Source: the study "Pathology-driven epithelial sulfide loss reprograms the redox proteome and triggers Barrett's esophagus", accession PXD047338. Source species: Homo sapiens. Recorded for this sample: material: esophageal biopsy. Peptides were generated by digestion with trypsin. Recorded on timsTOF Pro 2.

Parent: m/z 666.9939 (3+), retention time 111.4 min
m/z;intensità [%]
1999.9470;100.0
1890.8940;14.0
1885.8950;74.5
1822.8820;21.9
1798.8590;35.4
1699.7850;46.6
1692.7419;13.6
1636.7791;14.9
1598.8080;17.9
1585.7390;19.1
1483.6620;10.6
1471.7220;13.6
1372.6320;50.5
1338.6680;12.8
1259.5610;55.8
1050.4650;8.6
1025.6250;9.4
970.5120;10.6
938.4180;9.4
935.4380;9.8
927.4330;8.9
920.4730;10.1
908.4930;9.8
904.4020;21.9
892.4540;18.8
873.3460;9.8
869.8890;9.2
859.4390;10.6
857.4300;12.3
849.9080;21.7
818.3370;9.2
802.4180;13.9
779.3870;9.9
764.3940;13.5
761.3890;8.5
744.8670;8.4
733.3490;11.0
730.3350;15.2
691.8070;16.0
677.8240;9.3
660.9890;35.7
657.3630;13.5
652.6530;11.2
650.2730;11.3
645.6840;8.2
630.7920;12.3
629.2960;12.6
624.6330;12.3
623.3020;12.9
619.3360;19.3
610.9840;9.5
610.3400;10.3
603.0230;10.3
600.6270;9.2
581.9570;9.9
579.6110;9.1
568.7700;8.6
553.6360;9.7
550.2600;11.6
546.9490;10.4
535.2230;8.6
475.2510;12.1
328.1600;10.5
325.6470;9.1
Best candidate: ISVNNVLPVFDNLM[+15.9949]QQK, carrying an aluminium ion in place of three protons (+23.958 Da) at an undetermined site (confidence 85%) / ISVNNVLP[+15.9949]VFDNLMQQK plus an aluminium ion in place of three protons (+23.958 Da), site not determined (confidence 5%)
Protein's organism: Homo sapiens
Precursor neutral mass: 1997.960 Da
Labelled peaks, assuming the first: internal VNN 328.1600, y4 550.2600, p-H2O^3 660.9890, y11-H2O^2 677.8240, y10 1259.5610, y11 1372.6320, y12 1471.7220, y13 1585.7390, y14 1699.7850, y15 1798.8590, y16 1885.8950